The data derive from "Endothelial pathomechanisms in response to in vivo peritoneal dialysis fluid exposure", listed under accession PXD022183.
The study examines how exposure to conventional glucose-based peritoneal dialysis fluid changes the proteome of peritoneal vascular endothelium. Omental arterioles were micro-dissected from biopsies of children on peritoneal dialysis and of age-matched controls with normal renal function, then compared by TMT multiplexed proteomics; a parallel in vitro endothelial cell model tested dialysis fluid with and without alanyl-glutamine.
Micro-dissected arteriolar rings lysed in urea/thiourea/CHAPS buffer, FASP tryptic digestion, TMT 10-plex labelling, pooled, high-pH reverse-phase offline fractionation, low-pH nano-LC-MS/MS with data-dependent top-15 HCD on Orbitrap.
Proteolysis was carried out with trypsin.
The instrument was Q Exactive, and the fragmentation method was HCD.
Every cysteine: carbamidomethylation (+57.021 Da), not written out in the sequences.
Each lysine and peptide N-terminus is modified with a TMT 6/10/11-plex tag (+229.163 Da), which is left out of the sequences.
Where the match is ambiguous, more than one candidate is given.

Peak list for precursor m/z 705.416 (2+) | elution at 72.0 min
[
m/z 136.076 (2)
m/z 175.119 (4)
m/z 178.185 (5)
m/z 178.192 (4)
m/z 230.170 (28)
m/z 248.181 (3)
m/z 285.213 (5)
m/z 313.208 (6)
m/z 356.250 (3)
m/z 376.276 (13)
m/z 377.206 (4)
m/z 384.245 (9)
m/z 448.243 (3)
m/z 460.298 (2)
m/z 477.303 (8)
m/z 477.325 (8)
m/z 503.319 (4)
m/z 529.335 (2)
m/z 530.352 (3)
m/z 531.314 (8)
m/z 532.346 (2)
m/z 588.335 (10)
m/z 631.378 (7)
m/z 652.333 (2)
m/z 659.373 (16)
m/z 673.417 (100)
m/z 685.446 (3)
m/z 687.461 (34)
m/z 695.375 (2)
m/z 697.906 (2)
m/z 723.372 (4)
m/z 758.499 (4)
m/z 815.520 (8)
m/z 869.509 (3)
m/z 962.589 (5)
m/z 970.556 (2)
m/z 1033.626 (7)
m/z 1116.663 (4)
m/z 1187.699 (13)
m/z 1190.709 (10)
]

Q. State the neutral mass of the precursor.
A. First m/z − 1.00728, then × 2: 1408.817 Da.

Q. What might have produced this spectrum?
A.
  M[Oxidation]AFGAPLTK, confident, 99%

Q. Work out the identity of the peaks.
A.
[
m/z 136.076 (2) none
m/z 175.119 (4) none
m/z 178.185 (5) none
m/z 178.192 (4) none
m/z 230.170 (28) tag ion
m/z 248.181 (3) none
m/z 285.213 (5) none
m/z 313.208 (6) none
m/z 356.250 (3) none
m/z 376.276 (13) y1
m/z 377.206 (4) b1
m/z 384.245 (9) b2-CH4SO
m/z 448.243 (3) b2
m/z 460.298 (2) y2-NH3
m/z 477.303 (8) none
m/z 477.325 (8) y2
m/z 503.319 (4) none
m/z 529.335 (2) none
m/z 530.352 (3) none
m/z 531.314 (8) b3-CH4SO
m/z 532.346 (2) none
m/z 588.335 (10) b4-CH4SO
m/z 631.378 (7) none
m/z 652.333 (2) b4
m/z 659.373 (16) b5-CH4SO
m/z 673.417 (100) p-CH4SO++
m/z 685.446 (3) none
m/z 687.461 (34) y4
m/z 695.375 (2) a5
m/z 697.906 (2) none
m/z 723.372 (4) b5
m/z 758.499 (4) y5
m/z 815.520 (8) y6
m/z 869.509 (3) b7-CH4SO
m/z 962.589 (5) y7
m/z 970.556 (2) b8-CH4SO
m/z 1033.626 (7) y8
m/z 1116.663 (4) none
m/z 1187.699 (13) none
m/z 1190.709 (10) none
]

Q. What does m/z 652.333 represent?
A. The ion at m/z 652.333 is b4, corresponding to the first 4 residues (MAFG), charge 1+.

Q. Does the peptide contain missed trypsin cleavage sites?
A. None were missed.

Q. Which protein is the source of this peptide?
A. Short-chain specific acyl-CoA dehydrogenase, mitochondrial (ACADS, P16219), residues 298 to 306.